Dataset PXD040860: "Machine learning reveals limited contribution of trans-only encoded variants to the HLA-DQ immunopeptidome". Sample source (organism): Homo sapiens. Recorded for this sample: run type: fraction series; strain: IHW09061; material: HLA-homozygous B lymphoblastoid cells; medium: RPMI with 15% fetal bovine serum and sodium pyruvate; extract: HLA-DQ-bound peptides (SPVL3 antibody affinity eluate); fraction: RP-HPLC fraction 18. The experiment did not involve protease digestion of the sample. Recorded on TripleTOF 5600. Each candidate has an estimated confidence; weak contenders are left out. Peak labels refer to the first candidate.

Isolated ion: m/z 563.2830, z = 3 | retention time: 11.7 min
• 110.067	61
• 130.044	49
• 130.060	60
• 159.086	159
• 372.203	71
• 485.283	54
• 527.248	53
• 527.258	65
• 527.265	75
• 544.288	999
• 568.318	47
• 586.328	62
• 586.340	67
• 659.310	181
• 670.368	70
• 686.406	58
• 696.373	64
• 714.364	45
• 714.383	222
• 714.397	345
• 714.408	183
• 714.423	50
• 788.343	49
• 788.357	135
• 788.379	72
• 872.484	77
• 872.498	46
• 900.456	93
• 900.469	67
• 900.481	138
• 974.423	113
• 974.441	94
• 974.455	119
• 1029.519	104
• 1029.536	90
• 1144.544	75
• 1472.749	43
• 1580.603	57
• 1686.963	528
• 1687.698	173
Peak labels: y5 (544.29), y6 (659.31), y7 (788.36), y8 (974.44), y12 (1472.75), b3 (372.20), b4 (485.28), b5 (586.33), b6 (714.38), b7 (900.47), b8 (1029.52), b9 (1144.54), y5-NH3 (527.26), b5-H2O (568.32), b6-H2O (696.37), a6 (686.41), a7 (872.48)
Possible identities:
* NTRITQWEDPRSQG (prob. 0.99)
Elemental formula: C70H110N24O25
Precursor mass error: +11.7 ppm
Share of listed intensity explained: 47%
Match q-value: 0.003
Species: Homo sapiens
Measured neutral mass: 1686.827 Da